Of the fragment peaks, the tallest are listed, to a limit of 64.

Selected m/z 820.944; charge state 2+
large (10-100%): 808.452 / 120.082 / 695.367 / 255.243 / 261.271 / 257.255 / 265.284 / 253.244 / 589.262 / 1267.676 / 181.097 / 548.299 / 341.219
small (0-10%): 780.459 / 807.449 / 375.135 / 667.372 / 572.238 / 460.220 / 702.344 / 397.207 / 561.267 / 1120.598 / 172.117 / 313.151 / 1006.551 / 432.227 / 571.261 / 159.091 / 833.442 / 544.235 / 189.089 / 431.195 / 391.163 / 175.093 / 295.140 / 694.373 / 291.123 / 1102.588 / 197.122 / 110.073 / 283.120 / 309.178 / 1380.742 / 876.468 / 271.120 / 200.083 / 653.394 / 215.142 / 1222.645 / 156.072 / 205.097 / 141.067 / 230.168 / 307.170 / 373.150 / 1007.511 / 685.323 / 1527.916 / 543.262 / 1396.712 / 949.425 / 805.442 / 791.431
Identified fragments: 833.44 = y7; 1222.65 = y10; 548.30 = b2; 695.37 = b3; 808.45 = b4; 1006.55 = b6; 1120.60 = b7; 1267.68 = b8; 1396.71 = b9; 791.43 = b4-NH3; 1102.59 = b7-H2O; 667.37 = a3; 780.46 = a4; 295.14 = internal-PTN-H2O; 313.15 = internal-PTN; 373.15 = internal-NFE-H2O; 391.16 = internal-NFE; 460.22 = internal-PTNF; 589.26 = internal-PTNFE; 702.34 = internal-PTNFEI; 120.08 = imm. F
Peptide call: (tmtpro)-NEFIPTNFEIL
ID confidence: 0.99
Formula: C71[13C]7H118N14[15N]2O22
Share of listed intensity explained: 53%
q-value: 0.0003
Measured neutral mass: 1639.873 Da
Order not fixed by the main ion series: P5-T6

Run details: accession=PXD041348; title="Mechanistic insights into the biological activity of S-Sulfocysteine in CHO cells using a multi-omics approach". The sample under study is from Cricetulus griseus. Recorded for this sample: run type: fraction series; strain: CHO-K1 GS; material: cells; extract: tryptic peptides, high pH reversed-phase fraction; fraction: fraction 2. The sample was digested using trypsin. Instrument used: timsTOF Pro.